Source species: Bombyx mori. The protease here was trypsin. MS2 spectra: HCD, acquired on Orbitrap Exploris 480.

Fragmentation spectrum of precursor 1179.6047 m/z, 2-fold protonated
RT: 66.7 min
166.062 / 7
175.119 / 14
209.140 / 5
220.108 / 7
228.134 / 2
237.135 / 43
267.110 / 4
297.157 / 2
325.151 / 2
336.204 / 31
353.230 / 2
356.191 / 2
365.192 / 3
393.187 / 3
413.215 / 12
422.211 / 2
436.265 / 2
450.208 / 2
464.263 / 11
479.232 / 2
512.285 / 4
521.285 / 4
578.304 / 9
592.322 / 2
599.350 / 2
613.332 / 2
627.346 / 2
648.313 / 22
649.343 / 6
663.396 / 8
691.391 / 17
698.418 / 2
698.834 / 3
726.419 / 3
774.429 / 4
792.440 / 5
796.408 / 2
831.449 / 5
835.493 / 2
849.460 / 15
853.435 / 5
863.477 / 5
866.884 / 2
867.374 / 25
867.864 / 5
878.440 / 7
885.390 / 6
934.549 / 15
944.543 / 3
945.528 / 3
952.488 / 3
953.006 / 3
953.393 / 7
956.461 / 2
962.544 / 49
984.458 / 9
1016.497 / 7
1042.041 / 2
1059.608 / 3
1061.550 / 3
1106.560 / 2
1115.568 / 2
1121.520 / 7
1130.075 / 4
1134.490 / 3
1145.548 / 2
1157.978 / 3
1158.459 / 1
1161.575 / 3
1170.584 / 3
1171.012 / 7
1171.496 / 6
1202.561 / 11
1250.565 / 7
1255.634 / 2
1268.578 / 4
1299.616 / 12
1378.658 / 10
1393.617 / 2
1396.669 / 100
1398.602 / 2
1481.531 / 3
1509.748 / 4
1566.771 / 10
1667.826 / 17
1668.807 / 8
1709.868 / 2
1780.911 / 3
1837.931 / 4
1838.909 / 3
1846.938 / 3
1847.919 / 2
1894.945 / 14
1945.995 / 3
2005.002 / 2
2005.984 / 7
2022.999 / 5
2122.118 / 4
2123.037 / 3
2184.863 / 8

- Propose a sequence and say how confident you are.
  VHVQGGITGLPPGEYGFHVHEK
ID confidence: confident

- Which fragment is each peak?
  a2+	209.140
int(VQ)	228.134
b2+	237.135
int(HE)	267.110
b3+	336.204
int(QGGI)	356.191
int(HVQ)	365.192
y3+	413.215
a4+	436.265
b4+	464.263
y4+	512.285
b5+	521.285
b6+	578.304
y5+	649.343
a7+	663.396
b7+	691.391
y12++	698.834
b8-H2O+	774.429
b8+	792.440
y6+	796.408
b9-H2O+	831.449
b9+	849.460
y7+	853.435
a10+	934.549
b10-H2O+	944.543
b10+	962.544
y8+	1016.497
b20++	1042.041
b11+	1059.608
y20++	1061.550
b21++	1106.560
y21++	1130.075
y9+	1145.548
y10+	1202.561
y11+	1299.616
y12-H2O+	1378.658
y12+	1396.669
y13+	1509.748
y14+	1566.771
y15+	1667.826
b17+	1709.868
y16+	1780.911
y17+	1837.931
b18+	1846.938
y18+	1894.945
b19+	1945.995
y19-H2O+	2005.002
y19-NH3+	2005.984
y19+	2022.999

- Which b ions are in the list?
  b2, b3, b4, b5, b6, b7, b8, b9, b10, b11, b17, b18, b19, b20 and b21.

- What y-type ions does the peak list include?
  y3, y4, y5, y6, y7, y8, y9, y10, y11, y12, y13, y14, y15, y16, y17, y18, y19, y20 and y21.

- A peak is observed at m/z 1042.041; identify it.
  What appears at m/z 1042.041 is b20++, namely the first 20 residues (VHVQGGITGLPPGEYGFHVH), charge 2+.